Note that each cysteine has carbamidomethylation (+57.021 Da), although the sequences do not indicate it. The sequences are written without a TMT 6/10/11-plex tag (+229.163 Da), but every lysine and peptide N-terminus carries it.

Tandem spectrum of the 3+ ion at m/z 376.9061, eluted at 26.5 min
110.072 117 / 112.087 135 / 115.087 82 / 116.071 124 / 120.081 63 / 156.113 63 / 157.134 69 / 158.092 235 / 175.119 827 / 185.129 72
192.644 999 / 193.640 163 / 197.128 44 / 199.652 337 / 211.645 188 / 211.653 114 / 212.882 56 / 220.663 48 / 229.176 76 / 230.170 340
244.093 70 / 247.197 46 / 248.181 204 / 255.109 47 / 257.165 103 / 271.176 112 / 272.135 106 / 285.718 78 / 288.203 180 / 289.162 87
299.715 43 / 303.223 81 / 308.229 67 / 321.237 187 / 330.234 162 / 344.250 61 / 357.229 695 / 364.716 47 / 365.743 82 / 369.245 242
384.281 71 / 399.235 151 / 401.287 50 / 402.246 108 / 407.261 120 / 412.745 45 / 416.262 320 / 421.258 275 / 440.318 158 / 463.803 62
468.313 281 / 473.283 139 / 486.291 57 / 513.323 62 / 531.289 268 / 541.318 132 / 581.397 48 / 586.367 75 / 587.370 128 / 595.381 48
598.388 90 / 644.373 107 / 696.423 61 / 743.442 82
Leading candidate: RVLDQLR
ID confidence: 0.99
Chemical formula: C46[13C]4H90N15[15N]O13 | Calculated mass: 1127.6978 Da | Explained intensity: 45% | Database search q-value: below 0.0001 | Protein match: Large ribosomal subunit protein uL22 (rplV, Q31L12) | Precursor neutral mass: 1127.696 Da | Residues whose order the peaks leave open: none
Annotated peaks: y1 = 175.119 | b4(2+) = 357.229 | tag ion = 230.170 | y3 = 416.262 | b2-17 = 468.313 | b5(2+) = 421.258 | y4 = 531.289 | y1-17 = 158.092 | y2 = 288.203 | b1(2+) = 193.640 | y3-17 = 399.235 | imm. R-17 = 112.087 | y2-17 = 271.176 | y5 = 644.373 | y6 = 743.442 | b4-17 = 696.423 | b3-17 = 581.397 | b5-17(2+) = 412.745 | b3(2+) = 299.715

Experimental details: In terms of species, the sample is from Synechococcus elongatus PCC 7942 = FACHB-805. Sample conditions: strain: PCC 7942. Digested with trypsin. MS/MS acquired on Q Exactive HF.